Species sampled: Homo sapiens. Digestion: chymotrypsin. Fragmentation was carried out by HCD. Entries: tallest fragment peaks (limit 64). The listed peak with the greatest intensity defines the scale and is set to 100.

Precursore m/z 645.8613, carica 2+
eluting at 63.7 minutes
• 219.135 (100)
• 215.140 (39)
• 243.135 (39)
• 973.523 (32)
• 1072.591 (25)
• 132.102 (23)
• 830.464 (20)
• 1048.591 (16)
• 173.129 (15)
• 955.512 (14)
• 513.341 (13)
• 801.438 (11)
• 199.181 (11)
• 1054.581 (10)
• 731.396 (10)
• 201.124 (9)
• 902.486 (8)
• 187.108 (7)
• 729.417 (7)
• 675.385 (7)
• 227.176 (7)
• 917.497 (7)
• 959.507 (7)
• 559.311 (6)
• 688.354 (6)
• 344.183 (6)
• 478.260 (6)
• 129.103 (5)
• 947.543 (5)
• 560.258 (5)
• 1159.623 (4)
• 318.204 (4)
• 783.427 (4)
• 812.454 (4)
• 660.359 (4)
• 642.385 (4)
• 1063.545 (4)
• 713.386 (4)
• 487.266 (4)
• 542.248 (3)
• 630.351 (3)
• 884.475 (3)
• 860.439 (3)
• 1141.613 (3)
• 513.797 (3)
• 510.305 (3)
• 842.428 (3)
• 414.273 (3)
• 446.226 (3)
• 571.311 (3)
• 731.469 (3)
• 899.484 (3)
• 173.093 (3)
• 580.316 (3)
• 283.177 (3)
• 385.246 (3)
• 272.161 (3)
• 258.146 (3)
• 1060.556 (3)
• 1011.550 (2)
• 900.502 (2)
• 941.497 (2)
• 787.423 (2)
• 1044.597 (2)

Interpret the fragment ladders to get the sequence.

Precursor: m/z 645.8613; charge: 2+; neutral mass: 1289.708 Da.

y series, C-terminal end first, starting from the mass of water plus a proton (19.018):
y1 132.102: +113.084 = L/I
y2 219.135: +87.033 = S
y3 318.204: +99.069 = V
y? 731.469: +413.265 = an open gap
y? 947.543: +216.074 = a gap, perhaps D + T, or E + S
y? 1048.591: +101.048 = T
Intact peptide (MH+) less the final y ion: 242.12 = a gap, perhaps E + L/I, or K + N

We read the b series from the N-terminus, starting from a proton (1.007):
b2 243.135: +242.128 = a gap, perhaps E + L/I, or K + N
b3 344.183: +101.048 = T
b5 560.258: +216.075 = a gap, perhaps D + T, or E + S
b6 688.354: +128.096 = K
b7 801.438: +113.084 = L/I
b8 902.486: +101.048 = T
b9 973.523: +71.037 = A
b10 1072.591: +99.068 = V
b11 1159.623: +87.032 = S
What remains between the final b ion and the whole peptide (MH+, less water)? 113.08 = L/I

These steps get as far as (242.128 Da)T(216.075 Da)KLTAVSL, leaving the gaps open. I and L are not distinguished.

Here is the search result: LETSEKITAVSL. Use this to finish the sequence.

242.128 = LE (calculated 242.127)
216.075 = SE (calculated 216.075)
Its calculated mass is 1289.708 Da, and the precursor gives 1289.708.

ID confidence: 0.99
Annotated peaks: 132.102 -> y1+; 173.093 -> int TA; 187.108 -> int VS; 201.124 -> y2-H2O+; 215.140 -> a2+; 219.135 -> y2+; 243.135 -> b2+; 258.146 -> int EK; 272.161 -> int TAV; 318.204 -> y3+; 344.183 -> b3+; 385.246 -> int ITAV; 414.273 -> int KITA; 446.226 -> int TSEK; 478.260 -> b9-H2O++; 487.266 -> b9++; 542.248 -> b5-H2O+; 560.258 -> b5+; 571.311 -> b11-H2O++; 580.316 -> b11++; 660.359 -> a6+; 688.354 -> b6+; 731.469 -> y7+; 783.427 -> b7-H2O+; 801.438 -> b7+; 884.475 -> b8-H2O+; 902.486 -> b8+; 947.543 -> y9+; 955.512 -> b9-H2O+; 973.523 -> b9+; 1044.597 -> a10+; 1048.591 -> y10+; 1054.581 -> b10-H2O+; 1072.591 -> b10+; 1141.613 -> b11-H2O+; 1159.623 -> b11+